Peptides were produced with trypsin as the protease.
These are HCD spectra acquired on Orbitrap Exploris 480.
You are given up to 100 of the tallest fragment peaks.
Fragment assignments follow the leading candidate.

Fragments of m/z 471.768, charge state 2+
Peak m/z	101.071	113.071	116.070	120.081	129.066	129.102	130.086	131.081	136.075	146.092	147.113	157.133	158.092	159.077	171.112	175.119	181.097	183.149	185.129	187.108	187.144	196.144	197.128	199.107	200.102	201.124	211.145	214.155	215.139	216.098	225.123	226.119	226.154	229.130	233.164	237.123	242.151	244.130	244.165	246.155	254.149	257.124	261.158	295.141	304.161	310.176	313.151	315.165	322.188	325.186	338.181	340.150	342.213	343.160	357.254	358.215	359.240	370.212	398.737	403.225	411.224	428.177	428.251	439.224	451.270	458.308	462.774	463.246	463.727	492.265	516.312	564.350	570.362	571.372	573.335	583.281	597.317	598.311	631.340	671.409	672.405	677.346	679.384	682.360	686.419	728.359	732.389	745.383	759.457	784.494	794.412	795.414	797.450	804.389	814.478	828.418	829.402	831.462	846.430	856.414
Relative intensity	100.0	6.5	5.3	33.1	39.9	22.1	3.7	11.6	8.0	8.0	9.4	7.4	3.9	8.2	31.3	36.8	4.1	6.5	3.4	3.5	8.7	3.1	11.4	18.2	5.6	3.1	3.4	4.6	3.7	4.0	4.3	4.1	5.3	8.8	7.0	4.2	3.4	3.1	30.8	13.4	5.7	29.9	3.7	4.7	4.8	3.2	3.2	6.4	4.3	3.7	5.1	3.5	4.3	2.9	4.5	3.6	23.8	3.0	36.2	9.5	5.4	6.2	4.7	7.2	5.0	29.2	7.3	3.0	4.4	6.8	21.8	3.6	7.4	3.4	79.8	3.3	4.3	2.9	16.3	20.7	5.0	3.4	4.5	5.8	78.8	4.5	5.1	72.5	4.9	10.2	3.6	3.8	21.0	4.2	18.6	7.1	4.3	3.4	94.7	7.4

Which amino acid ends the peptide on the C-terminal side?
R (arginine).

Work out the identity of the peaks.
m/z 101.07: a2+
m/z 129.07: b2+
m/z 157.13: int(LA-CO)
m/z 158.09: y1-NH3+
m/z 175.12: y1+
m/z 185.13: int(LA)
m/z 200.10: int(AQ)
m/z 214.16: int(QL-CO)
m/z 229.13: a3+
m/z 242.15: int(QL)
m/z 246.16: y2+
m/z 257.12: b3+
m/z 342.21: y3-NH3+
m/z 359.24: y3+
m/z 370.21: b4+
m/z 398.74: y7-H2O++
m/z 458.31: y4+
m/z 573.34: y5+
m/z 686.42: y6+
m/z 797.45: y7-NH3+
m/z 814.48: y7+

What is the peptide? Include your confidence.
{"GAQLDVLAR": "probable"}

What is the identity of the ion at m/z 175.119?
The m/z 175.119 peak is y1+, meaning the last residue (R), charge 1+.

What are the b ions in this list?
b2, b3 and b4.

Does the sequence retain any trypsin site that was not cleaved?
It has none.

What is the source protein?
Aminopeptidase (BT_2743, Q8A460, Bacteroides thetaiotaomicron), residues 447 to 455 (shared; other genes: 20).